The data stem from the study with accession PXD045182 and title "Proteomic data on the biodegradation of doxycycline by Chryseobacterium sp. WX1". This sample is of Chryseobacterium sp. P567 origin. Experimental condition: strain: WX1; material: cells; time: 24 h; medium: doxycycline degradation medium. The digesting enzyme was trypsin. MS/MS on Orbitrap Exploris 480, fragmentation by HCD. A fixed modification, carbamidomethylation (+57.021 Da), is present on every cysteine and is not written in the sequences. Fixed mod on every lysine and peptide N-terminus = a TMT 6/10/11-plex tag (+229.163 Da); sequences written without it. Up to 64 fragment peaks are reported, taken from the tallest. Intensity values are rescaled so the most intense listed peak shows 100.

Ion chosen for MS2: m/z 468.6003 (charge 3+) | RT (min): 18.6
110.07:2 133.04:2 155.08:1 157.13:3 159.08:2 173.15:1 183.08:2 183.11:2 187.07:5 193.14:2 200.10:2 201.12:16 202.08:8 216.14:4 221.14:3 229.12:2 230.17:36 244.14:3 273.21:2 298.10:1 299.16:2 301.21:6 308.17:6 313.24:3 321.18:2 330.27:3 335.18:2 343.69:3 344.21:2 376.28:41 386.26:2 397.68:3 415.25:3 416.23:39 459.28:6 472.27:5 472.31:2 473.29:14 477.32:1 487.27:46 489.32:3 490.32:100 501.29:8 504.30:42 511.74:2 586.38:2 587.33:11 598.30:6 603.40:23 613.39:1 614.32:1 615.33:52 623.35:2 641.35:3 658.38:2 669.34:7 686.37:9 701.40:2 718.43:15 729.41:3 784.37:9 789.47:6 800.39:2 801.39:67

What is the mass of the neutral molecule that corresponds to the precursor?
The value is 1402.779 Da, the product of (m/z − 1.00728) and 3.

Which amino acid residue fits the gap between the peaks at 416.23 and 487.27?
The peaks are 71.04 apart, matching alanine (A) with residue mass 71.04.

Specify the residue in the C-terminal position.
Lysine (K)

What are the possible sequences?
ADAQADINK (probable) or ADAQADLNK (unlikely)
The sequence fits with Ile and with Leu.

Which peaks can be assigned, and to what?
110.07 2 ?
133.04 2 ?
155.08 1 ?
157.13 3 ?
159.08 2 int DA-CO
173.15 1 ?
183.08 2 ?
183.11 2 ?
187.07 5 int DA
193.14 2 ?
200.10 2 int AQ
201.12 16 int DI-CO
202.08 8 ?
216.14 4 ?
221.14 3 ?
229.12 2 int DI
230.17 36 intact tag
244.14 3 ?
273.21 2 a1
298.10 1 ?
299.16 2 ?
301.21 6 b1
308.17 6 ?
313.24 3 ?
321.18 2 ?
330.27 3 ?
335.18 2 ?
343.69 3 ?
344.21 2 ?
376.28 41 y1
386.26 2 ?
397.68 3 ?
415.25 3 ?
416.23 39 b2
459.28 6 a3
472.27 5 ?
472.31 2 y2-H2O
473.29 14 y2-NH3
477.32 1 ?
487.27 46 b3
489.32 3 ?
490.32 100 y2
501.29 8 ?
504.30 42 ?
511.74 2 ?
586.38 2 y3-NH3
587.33 11 a4
598.30 6 b4-NH3
603.40 23 y3
613.39 1 ?
614.32 1 ?
615.33 52 b4
623.35 2 ?
641.35 3 ?
658.38 2 ?
669.34 7 b5-NH3
686.37 9 b5
701.40 2 y4-NH3
718.43 15 y4
729.41 3 ?
784.37 9 b6-NH3
789.47 6 y5
800.39 2 ?
801.39 67 b6

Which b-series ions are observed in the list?
b1, b2, b3, b4, b5 and b6.